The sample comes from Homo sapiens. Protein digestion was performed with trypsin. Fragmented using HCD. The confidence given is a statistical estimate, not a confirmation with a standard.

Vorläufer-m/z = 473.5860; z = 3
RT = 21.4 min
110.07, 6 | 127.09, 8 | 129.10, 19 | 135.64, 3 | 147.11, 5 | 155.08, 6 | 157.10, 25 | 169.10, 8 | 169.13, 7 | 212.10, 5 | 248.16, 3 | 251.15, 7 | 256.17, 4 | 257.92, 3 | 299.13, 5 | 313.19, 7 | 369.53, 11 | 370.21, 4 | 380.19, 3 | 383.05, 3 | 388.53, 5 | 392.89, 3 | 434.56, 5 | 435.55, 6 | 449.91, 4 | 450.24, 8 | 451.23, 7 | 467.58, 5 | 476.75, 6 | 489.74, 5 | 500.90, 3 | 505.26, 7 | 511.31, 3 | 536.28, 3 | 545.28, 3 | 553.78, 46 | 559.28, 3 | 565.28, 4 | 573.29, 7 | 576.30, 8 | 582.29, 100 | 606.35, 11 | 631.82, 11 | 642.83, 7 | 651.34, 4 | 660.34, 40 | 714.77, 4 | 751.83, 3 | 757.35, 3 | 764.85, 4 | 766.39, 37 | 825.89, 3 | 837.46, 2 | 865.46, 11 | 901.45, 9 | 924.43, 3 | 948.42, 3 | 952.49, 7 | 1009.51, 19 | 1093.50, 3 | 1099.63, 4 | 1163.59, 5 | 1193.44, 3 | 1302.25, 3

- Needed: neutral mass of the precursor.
  Taking the proton mass 1.00728 off the m/z and then multiplying by 3 gives 1417.736 Da.

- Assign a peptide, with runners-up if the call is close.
  * VGVGPGSVC[+57.0215]TTRTK | almost certain

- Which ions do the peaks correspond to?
  582.29 y(11)^2+; 553.78 y(10)^2+; 660.34 y(13)^2+; 766.39 y(6); 157.10 b(2); 129.10 a(2); 1009.51 y(9); 606.35 y(5); 865.46 y(7); 631.82 y(12)^2+; 127.09 internal GP-CO; 573.29 y(11)-H2O^2+; 505.26 y(9)^2+; 313.19 b(4); 952.49 y(8); 155.08 internal GP; 476.75 y(8)^2+; 299.13 internal GPGS; 147.11 y(1); 1163.59 y(11); 212.10 internal GPG; 467.58 p-H2O^3+; 651.34 y(13)-H2O^2+; 256.17 b(3); 536.28 b(7)-H2O; 248.16 y(2)

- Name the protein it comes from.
  GMP reductase 1 (GMPR, P36959), residues 178 to 191.

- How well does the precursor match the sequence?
  m/z calculated: 473.5855. Resulting error: +1.0 ppm.

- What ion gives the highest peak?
  The peak at m/z 582.29 is the ion y(11)^2+, which here means the last 11 residues (GPGSVCTTRTK), charge 2+.

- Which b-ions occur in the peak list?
  b2, b3 and b4.